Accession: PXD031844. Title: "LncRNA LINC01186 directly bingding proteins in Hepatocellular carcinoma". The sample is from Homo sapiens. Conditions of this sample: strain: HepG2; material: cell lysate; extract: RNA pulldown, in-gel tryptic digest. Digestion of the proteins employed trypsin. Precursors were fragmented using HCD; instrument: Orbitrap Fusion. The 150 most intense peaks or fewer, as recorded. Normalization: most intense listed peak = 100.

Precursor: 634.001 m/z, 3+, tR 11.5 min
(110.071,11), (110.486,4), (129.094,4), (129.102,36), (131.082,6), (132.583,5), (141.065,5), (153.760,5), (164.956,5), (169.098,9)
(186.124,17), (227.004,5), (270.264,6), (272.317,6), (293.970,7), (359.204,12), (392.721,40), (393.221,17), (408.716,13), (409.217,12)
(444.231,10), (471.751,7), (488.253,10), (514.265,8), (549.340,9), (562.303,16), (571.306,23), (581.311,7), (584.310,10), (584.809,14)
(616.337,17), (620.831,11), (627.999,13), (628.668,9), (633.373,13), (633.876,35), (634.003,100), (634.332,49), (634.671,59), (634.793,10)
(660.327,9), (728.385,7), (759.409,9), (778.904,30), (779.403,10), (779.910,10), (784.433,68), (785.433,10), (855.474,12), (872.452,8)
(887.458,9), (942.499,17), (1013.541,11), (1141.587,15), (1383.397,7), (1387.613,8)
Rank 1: ASGKTSQVGAASAPAKESPR, near certain
Modifications: none
Share of listed intensity explained: 76%
Backbone bonds with an ion: 13 of 19
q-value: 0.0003
Protein match: Treacle protein (TCOF1, Q13428)
Location: 364-383
Explained peaks:
131.082 → a2
141.065 → b2-H2O
169.098 → AP internal
186.124 → GK internal
359.204 → y3
392.721 → y7++
393.221 → y7++ 13C
408.716 → b9++
409.217 → b9++ 13C
444.231 → b10++
471.751 → y9++
488.253 → y4
514.265 → b6-H2O
562.303 → y12-H2O++
571.306 → y12++
581.311 → y18+++
616.337 → y5
620.831 → y13++
627.999 → precursor-H2O+++
634.003 → precursor+++
634.332 → precursor+++ 13C
634.671 → precursor+++ 13C2
660.327 → b7
728.385 → y15++
759.409 → b8
778.904 → y16++
779.403 → y16++ 13C
779.910 → y16++ 13C2
784.433 → y7
785.433 → y7 13C
855.474 → y8
887.458 → b10
942.499 → y9
1013.541 → y10
1141.587 → y12